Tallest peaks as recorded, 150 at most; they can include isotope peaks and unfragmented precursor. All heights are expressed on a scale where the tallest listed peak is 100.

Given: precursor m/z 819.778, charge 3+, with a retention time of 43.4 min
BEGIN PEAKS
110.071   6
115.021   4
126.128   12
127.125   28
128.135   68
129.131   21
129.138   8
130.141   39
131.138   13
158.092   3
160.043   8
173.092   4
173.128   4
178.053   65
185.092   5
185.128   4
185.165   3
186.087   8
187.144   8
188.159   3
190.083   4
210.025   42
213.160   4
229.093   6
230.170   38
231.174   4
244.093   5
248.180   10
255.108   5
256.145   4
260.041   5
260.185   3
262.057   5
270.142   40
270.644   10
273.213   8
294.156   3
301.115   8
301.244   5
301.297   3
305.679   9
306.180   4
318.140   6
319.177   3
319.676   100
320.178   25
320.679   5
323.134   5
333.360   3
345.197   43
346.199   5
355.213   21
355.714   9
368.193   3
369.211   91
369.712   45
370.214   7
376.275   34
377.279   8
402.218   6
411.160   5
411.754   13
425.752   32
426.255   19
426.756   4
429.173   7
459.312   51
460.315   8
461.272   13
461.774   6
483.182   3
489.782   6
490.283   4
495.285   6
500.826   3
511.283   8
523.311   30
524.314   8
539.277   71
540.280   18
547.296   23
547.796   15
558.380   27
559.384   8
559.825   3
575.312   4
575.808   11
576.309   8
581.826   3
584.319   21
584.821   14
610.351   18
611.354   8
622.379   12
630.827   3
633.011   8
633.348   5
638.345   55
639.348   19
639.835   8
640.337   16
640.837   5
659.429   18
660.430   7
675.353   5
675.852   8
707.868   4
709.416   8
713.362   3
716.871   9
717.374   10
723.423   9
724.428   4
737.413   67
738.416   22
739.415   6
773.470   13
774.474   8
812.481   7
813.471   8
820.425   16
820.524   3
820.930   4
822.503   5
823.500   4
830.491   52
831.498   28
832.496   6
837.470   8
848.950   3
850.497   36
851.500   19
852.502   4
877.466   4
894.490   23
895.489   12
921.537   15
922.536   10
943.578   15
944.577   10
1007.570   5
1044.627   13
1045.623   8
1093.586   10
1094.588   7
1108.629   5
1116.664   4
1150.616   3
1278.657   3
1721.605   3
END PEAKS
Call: (+229.16)-N(+0.98)GHVVIAGDGQATLGNTVM(+15.99)K(+229.16)
Match confidence: 0.99
PTMs: a TMT 6/10/11-plex tag on the N-terminus, deamidation on N1, oxidation on M19 and a TMT 6/10/11-plex tag on K20 | Theoretical neutral mass: 2456.3099 Da | Share of listed intensity explained: 80% | Backbone bonds with an ion: 19 of 19 | Measured neutral mass: 2456.312 Da
Identified fragments: 376.28 y1; 523.31 y2; 622.38 y3; 723.42 y4; 837.47 y5; 894.49 y6; 1007.57 y7; 1108.63 y8; 345.20 b1; 402.22 b2; 539.28 b3; 270.14 b3^2; 638.35 b4; 319.68 b4^2; 737.41 b5; 369.21 b5^2; 850.50 b6; 425.75 b6^2; 921.54 b7; 461.27 b7^2; 489.78 b8^2; 1093.59 b9; 547.30 b9^2; 575.81 b10^2; 1278.66 b11; 639.84 b11^2; 675.35 b12^2; 459.31 y2-CH4SO; 558.38 y3-CH4SO; 659.43 y4-CH4SO; 773.47 y5-CH4SO; 830.49 y6-CH4SO; 877.47 y6-NH3; 943.58 y7-CH4SO; 495.29 y7-H2O^2; 1044.63 y8-CH4SO; 581.83 y9-NH3^2; 630.83 b11-H2O^2; 716.87 b13-H2O^2; 511.28 a3; 610.35 a4; 709.42 a5; 822.50 a6; 158.09 int GQ-CO; 173.09 int AT; 185.13 int IA; 185.17 int VI-CO; 186.09 int GQ; 213.16 int VI; 244.09 int AGD; 294.16 int GHV; 301.12 int DGQ; 110.07 immonium H; 230.17 tag ion; 126.13 reporter ion; 127.13 reporter ion; 128.14 reporter ion; 129.13 reporter ion; 129.14 reporter ion; 130.14 reporter ion; 131.14 reporter ion; 231.17 tag ion+i; 270.64 b3^2+i; 320.18 b4^2+i; 320.68 b4^2+2i; 346.20 b1+i; 369.71 b5^2+i; 370.21 b5^2+2i; 377.28 y1+i; 426.26 b6^2+i; 426.76 b6^2+2i; 460.32 y2-CH4SO+i; 461.77 b7^2+i; 490.28 b8^2+i; 524.31 y2+i; 540.28 b3+i; 547.80 b9^2+i; 559.38 y3-CH4SO+i; 576.31 b10^2+i; 611.35 a4+i; 639.35 b4+i; 660.43 y4-CH4SO+i; 675.85 b12^2+i; 717.37 b13-H2O^2+i; 724.43 y4+i; 738.42 b5+i; 739.42 b5+2i; 774.47 y5-CH4SO+i; 823.50 a6+i; 831.50 y6-CH4SO+i; 832.50 y6-CH4SO+2i; 851.50 b6+i; 852.50 b6+2i; 895.49 y6+i; 922.54 b7+i; 944.58 y7-CH4SO+i; 1045.62 y8-CH4SO+i; 1094.59 b9+i

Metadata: The peptides result from digestion with trypsin.